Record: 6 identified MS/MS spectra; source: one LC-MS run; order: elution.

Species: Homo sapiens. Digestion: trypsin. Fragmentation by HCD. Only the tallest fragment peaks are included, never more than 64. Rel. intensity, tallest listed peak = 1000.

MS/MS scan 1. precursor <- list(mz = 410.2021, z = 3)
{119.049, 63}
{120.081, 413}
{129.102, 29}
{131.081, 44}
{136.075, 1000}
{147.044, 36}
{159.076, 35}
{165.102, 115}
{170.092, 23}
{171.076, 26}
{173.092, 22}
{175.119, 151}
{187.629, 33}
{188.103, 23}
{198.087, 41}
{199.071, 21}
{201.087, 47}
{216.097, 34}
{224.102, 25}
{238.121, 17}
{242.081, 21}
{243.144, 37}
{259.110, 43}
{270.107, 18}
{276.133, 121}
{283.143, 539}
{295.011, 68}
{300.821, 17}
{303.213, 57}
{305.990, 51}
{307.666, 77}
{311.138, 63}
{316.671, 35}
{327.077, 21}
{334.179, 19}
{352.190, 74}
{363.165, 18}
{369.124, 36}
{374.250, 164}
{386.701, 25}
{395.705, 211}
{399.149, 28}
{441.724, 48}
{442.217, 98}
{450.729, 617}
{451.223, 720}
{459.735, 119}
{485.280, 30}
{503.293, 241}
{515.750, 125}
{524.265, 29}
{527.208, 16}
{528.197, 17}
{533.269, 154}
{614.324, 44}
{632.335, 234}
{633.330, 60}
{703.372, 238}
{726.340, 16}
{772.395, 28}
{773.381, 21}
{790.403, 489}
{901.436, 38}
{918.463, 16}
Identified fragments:
120.081  imm(F)
131.081  internal SA-CO
136.075  imm(Y)
159.076  internal SA
173.092  internal AE-CO
175.119  y1
187.629  y3++
188.103  internal QS-CO
198.087  internal QS-H2O
201.087  internal AE
216.097  internal QS
243.144  y4-H2O++
276.133  internal FQ
283.143  a2
303.213  y2
307.666  y5-H2O++
311.138  b2
316.671  y5++
352.190  y6++
363.165  internal FQS
374.250  y3
386.701  y7-H2O++
395.705  y7++
450.729  y8-H2O++
451.223  y8-NH3++
459.735  y8++
485.280  y4-H2O
503.293  y4
524.265  y9-H2O++
533.269  y9++
614.324  y5-H2O
632.335  y5
703.372  y6
772.395  y7-H2O
773.381  y7-NH3
790.403  y7
901.436  y8-NH3
918.463  y8
Leading candidate: YFQSAEEAKR [near certain, 99%]
Formula: C54H81N15O18; Theoretical neutral mass: 1227.5884 Da; Residues whose order the peaks leave open: none

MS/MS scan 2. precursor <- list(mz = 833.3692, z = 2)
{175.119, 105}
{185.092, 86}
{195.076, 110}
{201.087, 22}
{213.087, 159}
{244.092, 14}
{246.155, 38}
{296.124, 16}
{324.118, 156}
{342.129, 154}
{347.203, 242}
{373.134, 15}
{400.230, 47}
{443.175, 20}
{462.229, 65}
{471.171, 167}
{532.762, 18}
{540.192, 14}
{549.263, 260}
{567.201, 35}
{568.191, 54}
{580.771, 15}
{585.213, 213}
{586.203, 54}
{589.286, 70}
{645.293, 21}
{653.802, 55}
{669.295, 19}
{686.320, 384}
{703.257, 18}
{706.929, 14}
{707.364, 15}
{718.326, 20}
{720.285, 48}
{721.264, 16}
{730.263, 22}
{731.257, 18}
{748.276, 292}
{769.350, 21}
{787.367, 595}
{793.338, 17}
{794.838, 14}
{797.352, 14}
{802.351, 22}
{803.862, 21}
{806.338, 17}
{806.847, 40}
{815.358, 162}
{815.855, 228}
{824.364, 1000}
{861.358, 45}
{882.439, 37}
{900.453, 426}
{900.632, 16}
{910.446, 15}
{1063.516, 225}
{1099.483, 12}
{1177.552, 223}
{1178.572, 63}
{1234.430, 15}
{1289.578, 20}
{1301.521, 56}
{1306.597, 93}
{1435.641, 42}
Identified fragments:
175.119  y1
213.087  b2-H2O
244.092  internal EN
246.155  y2
342.129  b3-H2O
347.203  y3
373.134  internal EEN
462.229  y4
471.171  b4-H2O
549.263  y5
580.771  y10-NH3++
585.213  b5-H2O
586.203  b5-NH3
589.286  y10++
645.293  y11-NH3++
653.802  y11++
669.295  y6-NH3
686.320  y6
718.326  y12++
748.276  b6-H2O
769.350  y7-H2O
787.367  y7
824.364  parent-H2O++
861.358  b7-H2O
882.439  y8-H2O
900.453  y8
1063.516  y9
1177.552  y10
1289.578  y11-NH3
1301.521  b11-H2O
1306.597  y11
1435.641  y12
Leading candidate: (ac)-TSEENYLTHSDTAR [near certain, 99%]
Formula: C68H104N20O29; Theoretical neutral mass: 1664.7278 Da; Residues whose order the peaks leave open: T1-S2

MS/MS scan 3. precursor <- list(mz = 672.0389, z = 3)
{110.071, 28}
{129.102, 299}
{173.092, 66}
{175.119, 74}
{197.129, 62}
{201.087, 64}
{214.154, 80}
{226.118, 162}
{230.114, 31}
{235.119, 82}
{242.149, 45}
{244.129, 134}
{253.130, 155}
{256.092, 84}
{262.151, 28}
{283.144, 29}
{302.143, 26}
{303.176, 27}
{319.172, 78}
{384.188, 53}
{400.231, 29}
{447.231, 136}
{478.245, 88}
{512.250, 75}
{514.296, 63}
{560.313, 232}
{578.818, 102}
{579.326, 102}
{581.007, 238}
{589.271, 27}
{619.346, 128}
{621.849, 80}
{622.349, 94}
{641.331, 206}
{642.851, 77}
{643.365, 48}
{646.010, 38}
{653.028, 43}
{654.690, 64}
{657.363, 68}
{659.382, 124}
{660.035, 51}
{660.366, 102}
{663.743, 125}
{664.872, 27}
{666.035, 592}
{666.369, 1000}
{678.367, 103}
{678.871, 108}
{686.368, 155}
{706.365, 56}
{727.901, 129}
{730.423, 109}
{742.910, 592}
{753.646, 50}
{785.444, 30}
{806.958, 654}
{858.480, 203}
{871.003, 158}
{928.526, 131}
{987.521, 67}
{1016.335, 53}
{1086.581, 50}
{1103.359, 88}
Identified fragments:
175.119  y1
214.154  internal LQ-CO
242.149  internal LQ
244.129  internal DK
256.092  b3-H2O
262.151  y2
302.143  y3-NH3
319.172  y3
384.188  b4-H2O
447.231  y4
514.296  b9++
560.313  y5
578.818  b10++
581.007  y16+++
619.346  y17+++
621.849  y12++
622.349  y12++ M+1
642.851  b12++
653.028  y18+++
659.382  y6
666.035  parent-H2O+++
666.369  parent-NH3+++
678.367  b13++
678.871  b13++ M+1
686.368  y13++
727.901  b14++
730.423  y7
742.910  y14++
806.958  y15++
858.480  y9
871.003  y16++
928.526  b8
987.521  y10
1086.581  y11
Leading candidate: GTDKKLERVEGAAVLQGSR [near certain, 99%]
Formula: C84H148N28O29; Theoretical neutral mass: 2013.0967 Da; Residues whose order the peaks leave open: G11-A12

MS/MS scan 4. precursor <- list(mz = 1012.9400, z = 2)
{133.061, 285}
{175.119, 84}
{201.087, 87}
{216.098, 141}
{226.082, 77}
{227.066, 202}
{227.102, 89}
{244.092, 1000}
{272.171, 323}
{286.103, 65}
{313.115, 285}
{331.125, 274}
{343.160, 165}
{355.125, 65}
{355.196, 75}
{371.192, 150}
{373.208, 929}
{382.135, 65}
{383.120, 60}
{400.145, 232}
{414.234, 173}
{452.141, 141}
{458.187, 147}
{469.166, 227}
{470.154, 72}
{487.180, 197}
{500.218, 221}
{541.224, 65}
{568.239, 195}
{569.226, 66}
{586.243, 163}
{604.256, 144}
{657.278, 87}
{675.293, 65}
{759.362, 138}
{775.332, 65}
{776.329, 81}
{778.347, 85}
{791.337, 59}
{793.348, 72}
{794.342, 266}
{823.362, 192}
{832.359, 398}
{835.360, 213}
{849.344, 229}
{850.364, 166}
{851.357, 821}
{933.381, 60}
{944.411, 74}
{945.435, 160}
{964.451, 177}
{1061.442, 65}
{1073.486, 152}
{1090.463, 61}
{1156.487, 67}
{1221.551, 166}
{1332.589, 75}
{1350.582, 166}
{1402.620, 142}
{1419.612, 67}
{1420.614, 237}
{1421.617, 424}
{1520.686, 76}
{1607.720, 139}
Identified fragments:
201.087  internal AE
216.098  a2
226.082  b2-H2O
227.066  b2-NH3
227.102  internal PE
244.092  b2
313.115  b3-H2O
331.125  b3
355.196  y3-H2O
373.208  y3
400.145  b4-H2O
487.180  b5-H2O
586.243  b6-H2O
604.256  b6
657.278  b7-H2O
675.293  b7
775.332  y6-H2O
776.329  y6-NH3
793.348  y6
832.359  y7-H2O
850.364  y7
933.381  b9
945.435  y8-H2O
1221.551  y10
1332.589  y11-H2O
1350.582  y11
1421.617  y12
1520.686  y13
1607.720  y14
Leading candidate: DQSSSVAEEQ(deam)IGPYC(cam)PEK [near certain, 99%]
Formula: C84H129N21O35S; Theoretical neutral mass: 2023.8681 Da; Residues whose order the peaks leave open: D1-Q2, Q10-I11, P13-C15, P16-K18

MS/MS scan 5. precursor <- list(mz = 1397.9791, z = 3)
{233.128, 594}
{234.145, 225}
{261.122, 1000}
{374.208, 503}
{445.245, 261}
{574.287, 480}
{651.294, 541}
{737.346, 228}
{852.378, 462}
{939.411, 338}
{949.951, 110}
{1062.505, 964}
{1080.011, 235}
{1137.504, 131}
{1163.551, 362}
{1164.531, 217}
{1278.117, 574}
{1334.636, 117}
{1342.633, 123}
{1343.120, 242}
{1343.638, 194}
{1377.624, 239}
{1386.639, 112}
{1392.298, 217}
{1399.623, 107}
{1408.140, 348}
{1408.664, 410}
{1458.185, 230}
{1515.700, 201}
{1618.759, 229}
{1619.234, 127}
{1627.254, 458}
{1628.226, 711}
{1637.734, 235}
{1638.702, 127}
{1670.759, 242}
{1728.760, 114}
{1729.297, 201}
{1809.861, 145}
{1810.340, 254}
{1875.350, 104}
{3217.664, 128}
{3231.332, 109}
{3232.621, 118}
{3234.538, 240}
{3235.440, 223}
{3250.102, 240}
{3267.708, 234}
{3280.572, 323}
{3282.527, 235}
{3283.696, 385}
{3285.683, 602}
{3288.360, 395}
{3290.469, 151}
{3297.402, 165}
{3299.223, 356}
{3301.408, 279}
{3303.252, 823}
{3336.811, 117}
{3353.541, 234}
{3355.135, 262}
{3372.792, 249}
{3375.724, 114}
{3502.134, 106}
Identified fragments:
233.128  a2
234.145  y2
261.122  b2
374.208  b3
445.245  b4
574.287  b5
651.294  y6
737.346  b6
852.378  b7
939.411  b8
1062.505  y10
1080.011  y19++
1137.504  y20++
1163.551  y11
1164.531  b10
1278.117  y23++
1342.633  y24++
1377.624  b12
1392.298  parent-NH3+++
1399.623  y25-NH3++
1408.140  y25++
1618.759  y29-NH3++
1627.254  y29++
1637.734  b14
1670.759  y30++
Leading candidate: PYIAEYDSPQNVMEPLADFNLQNNQHTPNTVSQSDSK [very likely, 90%]
Formula: C180H271N49O65S; Theoretical neutral mass: 4190.9127 Da; Residues whose order the peaks leave open: P1-Y2, P9-Q10, N11-V12, P15-A17, F19-H26, P28-V31, S32-D35, S36-K37

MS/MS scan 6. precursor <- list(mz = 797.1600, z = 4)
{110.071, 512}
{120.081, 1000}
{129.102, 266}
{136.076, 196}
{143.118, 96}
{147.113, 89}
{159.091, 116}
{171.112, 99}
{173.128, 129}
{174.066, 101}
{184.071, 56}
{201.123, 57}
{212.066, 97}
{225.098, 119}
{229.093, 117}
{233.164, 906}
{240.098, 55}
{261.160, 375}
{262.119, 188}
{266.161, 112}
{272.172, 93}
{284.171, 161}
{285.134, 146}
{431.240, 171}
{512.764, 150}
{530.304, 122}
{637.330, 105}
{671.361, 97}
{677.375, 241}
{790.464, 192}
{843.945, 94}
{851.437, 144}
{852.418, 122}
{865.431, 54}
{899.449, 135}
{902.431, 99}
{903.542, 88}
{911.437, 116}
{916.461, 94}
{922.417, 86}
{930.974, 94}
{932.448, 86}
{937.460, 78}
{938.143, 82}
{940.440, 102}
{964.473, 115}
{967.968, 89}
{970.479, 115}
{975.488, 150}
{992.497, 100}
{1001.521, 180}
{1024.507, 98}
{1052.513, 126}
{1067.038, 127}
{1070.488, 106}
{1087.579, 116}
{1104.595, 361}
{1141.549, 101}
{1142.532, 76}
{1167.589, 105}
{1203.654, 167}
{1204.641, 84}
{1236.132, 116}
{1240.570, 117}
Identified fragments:
110.071  imm(H)
120.081  imm(F)
129.102  y1-H2O
143.118  internal GL-CO
147.113  y1
159.091  imm(W)
171.112  internal GL
173.128  internal SL-CO
201.123  internal SL
225.098  internal HS
229.093  internal NN
233.164  a2
261.160  b2
262.119  internal FN
266.161  y2-H2O
284.171  y2
285.134  internal FH
431.240  y3
530.304  y4
677.375  y5
790.464  y6
903.542  y7
922.417  b8-NH3
1052.513  b9
1167.589  y19++
1236.132  y20++
Leading candidate: IFNNPEHSLM(ox)GLEQFSHVWILFVFHK [very likely, 90%]
Formula: C152H217N37O37S; Theoretical neutral mass: 3184.5957 Da; Residues whose order the peaks leave open: I1-F2, N3-E6, S8-L9, M10-W19